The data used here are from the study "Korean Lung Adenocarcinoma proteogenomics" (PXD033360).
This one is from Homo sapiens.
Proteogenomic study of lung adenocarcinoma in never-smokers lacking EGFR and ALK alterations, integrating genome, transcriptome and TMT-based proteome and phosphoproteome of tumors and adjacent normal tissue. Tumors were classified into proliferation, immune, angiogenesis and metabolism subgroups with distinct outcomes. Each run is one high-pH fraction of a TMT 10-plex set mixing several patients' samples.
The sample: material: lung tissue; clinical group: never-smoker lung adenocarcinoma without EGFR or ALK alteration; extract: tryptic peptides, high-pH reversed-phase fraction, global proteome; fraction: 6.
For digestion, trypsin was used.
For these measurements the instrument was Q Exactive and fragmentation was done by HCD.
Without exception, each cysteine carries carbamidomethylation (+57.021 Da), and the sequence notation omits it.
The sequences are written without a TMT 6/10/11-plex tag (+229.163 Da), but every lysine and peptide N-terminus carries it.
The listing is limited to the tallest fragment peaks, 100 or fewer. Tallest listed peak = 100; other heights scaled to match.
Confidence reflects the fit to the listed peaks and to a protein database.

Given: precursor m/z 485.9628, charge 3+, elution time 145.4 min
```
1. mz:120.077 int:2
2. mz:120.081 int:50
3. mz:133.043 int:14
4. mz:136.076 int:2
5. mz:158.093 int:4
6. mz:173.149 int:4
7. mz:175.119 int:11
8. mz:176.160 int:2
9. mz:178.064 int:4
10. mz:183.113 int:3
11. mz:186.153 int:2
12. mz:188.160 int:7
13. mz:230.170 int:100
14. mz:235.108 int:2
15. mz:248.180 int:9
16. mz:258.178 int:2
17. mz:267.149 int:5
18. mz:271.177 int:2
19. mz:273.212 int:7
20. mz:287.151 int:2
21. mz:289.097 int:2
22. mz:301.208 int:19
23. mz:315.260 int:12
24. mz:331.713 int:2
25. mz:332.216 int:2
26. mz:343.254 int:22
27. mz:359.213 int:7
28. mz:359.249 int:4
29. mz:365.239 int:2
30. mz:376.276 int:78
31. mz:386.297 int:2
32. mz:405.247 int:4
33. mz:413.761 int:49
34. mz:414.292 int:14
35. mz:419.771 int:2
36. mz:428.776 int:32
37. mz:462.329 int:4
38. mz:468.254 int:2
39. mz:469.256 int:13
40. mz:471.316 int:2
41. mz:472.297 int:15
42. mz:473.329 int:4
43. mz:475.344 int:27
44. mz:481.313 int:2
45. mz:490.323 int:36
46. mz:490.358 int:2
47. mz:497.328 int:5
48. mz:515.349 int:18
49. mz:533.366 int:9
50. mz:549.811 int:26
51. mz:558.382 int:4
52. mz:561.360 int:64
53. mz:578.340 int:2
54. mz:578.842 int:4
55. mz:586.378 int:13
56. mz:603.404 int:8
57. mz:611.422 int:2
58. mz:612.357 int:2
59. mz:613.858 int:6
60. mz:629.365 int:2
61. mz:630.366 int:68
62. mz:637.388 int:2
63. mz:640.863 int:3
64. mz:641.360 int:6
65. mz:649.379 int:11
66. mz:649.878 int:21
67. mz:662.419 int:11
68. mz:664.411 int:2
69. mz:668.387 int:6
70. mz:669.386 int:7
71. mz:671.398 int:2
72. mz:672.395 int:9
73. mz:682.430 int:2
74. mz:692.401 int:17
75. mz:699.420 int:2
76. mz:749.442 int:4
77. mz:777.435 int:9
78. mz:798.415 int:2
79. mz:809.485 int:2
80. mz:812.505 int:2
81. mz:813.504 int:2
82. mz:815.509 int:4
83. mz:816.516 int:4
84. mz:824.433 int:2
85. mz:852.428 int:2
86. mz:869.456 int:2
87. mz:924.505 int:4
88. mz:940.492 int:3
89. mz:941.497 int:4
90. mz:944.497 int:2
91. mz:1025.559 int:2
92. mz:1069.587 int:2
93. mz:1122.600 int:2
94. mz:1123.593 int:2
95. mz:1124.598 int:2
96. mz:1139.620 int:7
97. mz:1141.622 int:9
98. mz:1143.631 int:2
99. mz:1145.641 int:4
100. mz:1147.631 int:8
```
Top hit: ALTDFFRK
Probability correct: 0.99
Mass error: +1.0 ppm
Source protein: Grancalcin (GCA, P28676)
Species: Homo sapiens
Measured neutral mass: 1454.867 Da
Peak labels: 376.276 [y1], 413.761 [y4²⁺], 578.340 [y7²⁺], 301.208 [b1], 414.292 [b2], 630.366 [b4], 777.435 [b5], 924.505 [b6], 359.249 [y1-NH3], 258.178 [y2-NH3²⁺], 662.419 [y3-NH3], 331.713 [y3-NH3²⁺], 809.485 [y4-NH3], 405.247 [y4-NH3²⁺], 1025.559 [y6-NH3], 497.328 [b3-H2O], 612.357 [b4-H2O], 273.212 [a1], 386.297 [a2], 749.442 [a5], 120.081 [immonium F], 230.170 [tag ion]